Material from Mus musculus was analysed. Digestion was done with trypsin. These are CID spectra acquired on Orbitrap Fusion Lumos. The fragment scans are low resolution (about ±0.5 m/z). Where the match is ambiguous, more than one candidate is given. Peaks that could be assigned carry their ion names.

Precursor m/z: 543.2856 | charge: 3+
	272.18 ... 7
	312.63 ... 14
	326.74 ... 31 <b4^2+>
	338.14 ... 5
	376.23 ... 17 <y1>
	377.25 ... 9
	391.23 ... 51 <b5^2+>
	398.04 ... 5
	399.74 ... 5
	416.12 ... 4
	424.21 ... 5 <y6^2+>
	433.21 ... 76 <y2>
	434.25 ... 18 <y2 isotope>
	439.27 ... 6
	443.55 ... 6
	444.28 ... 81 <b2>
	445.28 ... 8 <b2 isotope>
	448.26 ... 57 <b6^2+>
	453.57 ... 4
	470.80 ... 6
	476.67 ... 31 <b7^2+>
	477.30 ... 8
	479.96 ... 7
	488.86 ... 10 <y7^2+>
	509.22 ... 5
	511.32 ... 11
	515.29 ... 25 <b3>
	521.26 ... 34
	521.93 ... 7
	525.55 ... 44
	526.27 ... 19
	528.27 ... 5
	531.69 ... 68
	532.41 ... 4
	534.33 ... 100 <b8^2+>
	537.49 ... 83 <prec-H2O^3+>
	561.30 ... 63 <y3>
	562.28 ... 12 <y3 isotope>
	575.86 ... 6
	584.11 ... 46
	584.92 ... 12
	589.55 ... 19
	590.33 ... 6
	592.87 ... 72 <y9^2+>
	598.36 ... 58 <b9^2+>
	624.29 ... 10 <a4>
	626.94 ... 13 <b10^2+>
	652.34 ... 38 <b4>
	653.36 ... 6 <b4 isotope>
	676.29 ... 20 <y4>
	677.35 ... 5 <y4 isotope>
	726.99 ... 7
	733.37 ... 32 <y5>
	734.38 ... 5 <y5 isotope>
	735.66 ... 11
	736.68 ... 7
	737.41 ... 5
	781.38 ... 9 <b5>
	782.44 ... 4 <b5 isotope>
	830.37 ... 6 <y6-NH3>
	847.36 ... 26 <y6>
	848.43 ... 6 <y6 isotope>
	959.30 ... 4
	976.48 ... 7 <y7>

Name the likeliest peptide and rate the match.
[+229.1629]-VDAHENGDQGK[+229.1629] (0.99)

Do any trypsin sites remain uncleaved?
None.